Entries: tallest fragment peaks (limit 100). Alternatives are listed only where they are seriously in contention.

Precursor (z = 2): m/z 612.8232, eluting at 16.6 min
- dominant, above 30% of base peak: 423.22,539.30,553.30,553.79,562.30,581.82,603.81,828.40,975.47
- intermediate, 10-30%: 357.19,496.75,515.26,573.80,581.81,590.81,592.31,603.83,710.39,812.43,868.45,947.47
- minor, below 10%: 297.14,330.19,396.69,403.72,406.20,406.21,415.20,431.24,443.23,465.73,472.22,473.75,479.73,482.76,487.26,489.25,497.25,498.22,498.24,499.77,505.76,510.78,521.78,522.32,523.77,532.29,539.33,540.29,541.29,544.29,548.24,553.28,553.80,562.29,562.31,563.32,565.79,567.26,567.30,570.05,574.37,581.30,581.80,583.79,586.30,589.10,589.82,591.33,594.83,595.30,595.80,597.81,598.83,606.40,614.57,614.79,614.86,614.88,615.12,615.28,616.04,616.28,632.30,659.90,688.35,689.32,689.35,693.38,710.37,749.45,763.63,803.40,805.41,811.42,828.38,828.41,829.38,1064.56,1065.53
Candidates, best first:
1. [Acetyl]-TGRGTSSRFLT, 0.99
PTMs: acetylation on the N-terminus | Formula: C51H85N17O18 | Share of listed intensity explained: 31% | Backbone bonds with an ion: 8 of 10 | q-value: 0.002 | Protein: Large ribosomal subunit protein mL43 (Mrpl43, Q99N89) | Protein positions: 2-12 | Measured neutral mass: 1223.632 Da | Residues the ladder does not order: G2-R3
Fragment assignments: 357.19 b3; 423.22 b8^2+; 496.75 b9^2+; 497.25 b5-18; 498.22 b5-17; 515.26 b5; 532.29 y10-18^2+; 541.29 y10^2+; 544.29 b10-18^2+; 553.30 b10^2+; 603.81 prec-18^2+; 689.32 b7; 710.39 y6; 811.42 y7; 828.40 b8-17; 868.45 y8; 975.47 b9-17; 1064.56 y10-17

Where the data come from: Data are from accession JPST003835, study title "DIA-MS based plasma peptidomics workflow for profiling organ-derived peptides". The sample material stems from Mus musculus. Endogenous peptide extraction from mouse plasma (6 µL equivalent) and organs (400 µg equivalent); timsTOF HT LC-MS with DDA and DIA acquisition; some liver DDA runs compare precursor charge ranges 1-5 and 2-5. Sample conditions: material: liver; extract: endogenous peptide extract. Protease treatment was omitted before the peptides were measured. Note that the instrument was timsTOF HT.